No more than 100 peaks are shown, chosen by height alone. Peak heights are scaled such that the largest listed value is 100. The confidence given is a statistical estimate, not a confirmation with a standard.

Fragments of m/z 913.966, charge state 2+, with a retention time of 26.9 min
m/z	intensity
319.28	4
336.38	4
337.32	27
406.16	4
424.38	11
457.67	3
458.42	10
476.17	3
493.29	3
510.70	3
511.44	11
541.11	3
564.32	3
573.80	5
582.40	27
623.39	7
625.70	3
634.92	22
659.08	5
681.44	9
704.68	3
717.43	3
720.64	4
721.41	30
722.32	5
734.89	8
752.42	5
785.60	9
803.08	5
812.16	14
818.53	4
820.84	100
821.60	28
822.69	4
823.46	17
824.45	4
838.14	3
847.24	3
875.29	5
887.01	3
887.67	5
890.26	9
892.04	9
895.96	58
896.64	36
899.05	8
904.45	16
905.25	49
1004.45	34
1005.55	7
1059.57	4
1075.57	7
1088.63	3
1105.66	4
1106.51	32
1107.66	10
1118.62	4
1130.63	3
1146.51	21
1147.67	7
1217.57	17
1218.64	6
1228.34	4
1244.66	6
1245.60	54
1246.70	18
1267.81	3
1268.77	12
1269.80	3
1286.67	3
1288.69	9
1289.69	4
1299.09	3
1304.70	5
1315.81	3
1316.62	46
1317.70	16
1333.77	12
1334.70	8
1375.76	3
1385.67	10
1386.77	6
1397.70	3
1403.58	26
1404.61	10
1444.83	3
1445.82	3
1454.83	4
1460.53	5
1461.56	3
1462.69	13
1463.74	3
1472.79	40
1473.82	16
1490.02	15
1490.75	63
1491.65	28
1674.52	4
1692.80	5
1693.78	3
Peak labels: y(3) = 337.32; y(4) = 424.38; y(5) = 511.44; y(6) = 582.40; y(7) = 681.44; y(8) = 752.42; y(9) = 823.46; y(12) = 1106.51; y(13) = 1268.77; y(13)^2 = 634.92; y(14) = 1397.70; y(15)^2 = 734.89; y(16)^2 = 785.60; y(17)^2 = 820.84; b(7) = 721.41; b(8) = 818.53; b(9) = 875.29; b(10) = 1004.45; b(11) = 1075.57; b(12) = 1146.51; b(13) = 1245.60; b(14) = 1316.62; b(15) = 1403.58; b(16) = 1490.75; y(3)-H2O = 319.28; y(4)-H2O = 406.16; y(5)-H2O = 493.29; y(6)-H2O = 564.32; y(12)-H2O = 1088.63; y(17)-H2O^2 = 812.16; b(15)-H2O = 1385.67; b(16)-H2O = 1472.79; a(13) = 1217.57; a(14) = 1288.69; a(16) = 1462.69; prec-H2O^2 = 905.25; b(7) iso1 = 722.32; y(9) iso1 = 824.45; b(10) iso1 = 1005.55; y(12) iso1 = 1107.66; b(12) iso1 = 1147.67; b(13) iso1 = 1246.70; y(13) iso1 = 1269.80; b(14) iso1 = 1317.70; b(15) iso1 = 1404.61; b(16)-H2O iso1 = 1473.82; b(16) iso1 = 1491.65
Assignment: GEATAER[Label:13C(6)]PGEAAVASSPSK[Label:13C(6)]
Estimated probability: 99%
Mods: a heavy SILAC label on R7 and a heavy SILAC label on K19
Intensity explained: 70%
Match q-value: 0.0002
From protein: Myristoylated alanine-rich C-kinase substrate (Marcks, P26645)
Location: 12-30
Order not shown by the fragments: G1-E2, P17-K19

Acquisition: The sample was sourced from Mus musculus. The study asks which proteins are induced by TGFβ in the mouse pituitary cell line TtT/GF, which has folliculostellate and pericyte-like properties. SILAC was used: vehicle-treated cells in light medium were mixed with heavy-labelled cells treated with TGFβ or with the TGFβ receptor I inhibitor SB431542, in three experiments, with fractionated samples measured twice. Sample details: strain: TtT/GF; material: cultured cells; silac mix: vehicle (light) and SB431542 TGFβ receptor I inhibitor (heavy); fraction: fraction 4. Proteins were proteolysed with trypsin. The instrument was LTQ Orbitrap. Fragments were measured at unit resolution, so match them within 0.5 m/z.